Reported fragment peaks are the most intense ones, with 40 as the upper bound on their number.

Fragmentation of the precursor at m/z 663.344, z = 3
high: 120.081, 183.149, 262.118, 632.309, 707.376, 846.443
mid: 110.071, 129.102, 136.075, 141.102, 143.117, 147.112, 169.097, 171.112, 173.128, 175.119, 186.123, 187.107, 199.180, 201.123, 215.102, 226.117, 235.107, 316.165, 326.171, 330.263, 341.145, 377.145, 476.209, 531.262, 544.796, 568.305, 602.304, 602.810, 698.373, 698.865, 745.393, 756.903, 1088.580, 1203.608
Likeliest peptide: VDFNVPLDGK[+57.0215]TITNNQR - 0.75 / anything else - 0.25
Neutral mass: 1987.010 Da
Ion assignments:
ion	m/z
imm. F	120.08
y1	175.12
a2	187.11
b2	215.10
internal-FN	262.12
internal-PLD	326.17
internal-DFN	377.15
b4	476.21
y4	531.26
y9 2+	544.80
internal-PLDGK[+57.0215]	568.31
y10 2+	602.30
y10 2+ iso1	602.81
y5	632.31
y12-H2O 2+	698.37
y12-NH3 2+	698.87
y12 2+	707.38
y6	745.39
y13 2+	756.90
y7	846.44
y9	1088.58
y10	1203.61

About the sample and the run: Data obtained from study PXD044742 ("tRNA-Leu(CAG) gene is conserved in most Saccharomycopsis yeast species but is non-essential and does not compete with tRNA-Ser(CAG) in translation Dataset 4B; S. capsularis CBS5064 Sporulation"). The biological material was derived from Saccharomycopsis capsularis. Cells scraped from sporulation plates; PreOmics iST lysis, reduction, alkylation, LysC/trypsin digestion, with or without iST fractionation; C18 nanoLC (60 or 180 min) on Q Exactive, data-dependent top-12 HCD. Sample conditions: strain: CBS 5064; material: cells; treatment: sporulation conditions; medium: YM agar; time: 24 days at 25 °C. The peptides result from digestion with trypsin. Mass spectrometer Q Exactive, fragmentation HCD.